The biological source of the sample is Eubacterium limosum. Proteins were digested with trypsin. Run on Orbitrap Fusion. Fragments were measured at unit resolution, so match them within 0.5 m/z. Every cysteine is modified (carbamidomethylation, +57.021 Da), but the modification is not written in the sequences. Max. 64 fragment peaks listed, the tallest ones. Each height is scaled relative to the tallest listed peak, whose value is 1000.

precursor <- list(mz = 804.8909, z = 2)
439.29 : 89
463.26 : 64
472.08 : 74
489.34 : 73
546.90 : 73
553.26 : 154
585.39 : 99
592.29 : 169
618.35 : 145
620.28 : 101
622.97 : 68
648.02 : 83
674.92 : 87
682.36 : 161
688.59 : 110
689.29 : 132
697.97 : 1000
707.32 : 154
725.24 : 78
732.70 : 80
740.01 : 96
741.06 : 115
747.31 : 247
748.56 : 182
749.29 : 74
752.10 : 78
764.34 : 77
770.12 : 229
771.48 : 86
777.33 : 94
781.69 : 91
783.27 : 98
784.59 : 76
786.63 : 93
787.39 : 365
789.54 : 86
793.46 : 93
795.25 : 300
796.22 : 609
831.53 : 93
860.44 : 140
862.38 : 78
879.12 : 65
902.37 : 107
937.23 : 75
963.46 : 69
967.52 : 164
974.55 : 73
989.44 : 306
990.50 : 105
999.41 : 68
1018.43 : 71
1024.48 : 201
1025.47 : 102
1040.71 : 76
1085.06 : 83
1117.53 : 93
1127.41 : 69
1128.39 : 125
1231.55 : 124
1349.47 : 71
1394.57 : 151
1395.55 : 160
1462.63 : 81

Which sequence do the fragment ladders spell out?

Precursor at m/z 804.8909 and 2+, hence neutral mass 1607.767 Da.

y-ion ladder, read starting at the C-terminus, from H2O plus a proton (19.018):
y? 489.34: +470.32 = a stretch that the mass alone does not identify
y? 618.35: +129.01 = E
y? 747.31: +128.96 = E
y? 860.44: +113.13 = L/I
y? 989.44: +129.00 = E
y? 1117.53: +128.09 = K/Q
y? 1231.55: +114.02 = N
y? 1394.57: +163.02 = Y
The gap from the last y ion to the whole peptide (MH+) is 214.20, which corresponds to a gap (could be D + V, or L/I + T, in either order)

b ladder (N-terminus first), start = proton (1.007):
b? 620.28: +619.27 = a stretch that the mass alone does not identify
b? 749.29: +129.01 = E
b? 862.38: +113.09 = L/I
b? 1349.47: +487.09 = a stretch that the mass alone does not identify
b? 1462.63: +113.16 = L/I
End of the b ladder to MH+ - H2O: 128.13 = K/Q

Given the precursor mass, the b ion at 1349.47 and the y ion at 489.34 break bonds that are 229.03 apart: a gap (could be D + N, or K/Q + T, in either order)

Putting the steps together: [214.20 Da]YN(K/Q)ELEE[229.03 Da]L(K/Q). This is not a full sequence. I and L are not distinguished.

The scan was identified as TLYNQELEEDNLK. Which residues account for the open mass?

- TL: calculated 214.132, observed 214.20
- DN: calculated 229.070, observed 229.03
The whole peptide comes to 1607.768 Da, against 1607.767 measured.

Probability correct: 0.99
Fragment annotation:
489.34 y4
592.29 a5
618.35 y5
620.28 b5
697.97 y11^2+
747.31 y6
749.29 b6
796.22 parent-H2O^2+
860.44 y7
862.38 b7
963.46 a8
974.55 b8-NH3
989.44 y8
990.50 y8 M+1
1117.53 y9
1231.55 y10
1349.47 b11
1394.57 y11
1395.55 y11 M+1
1462.63 b12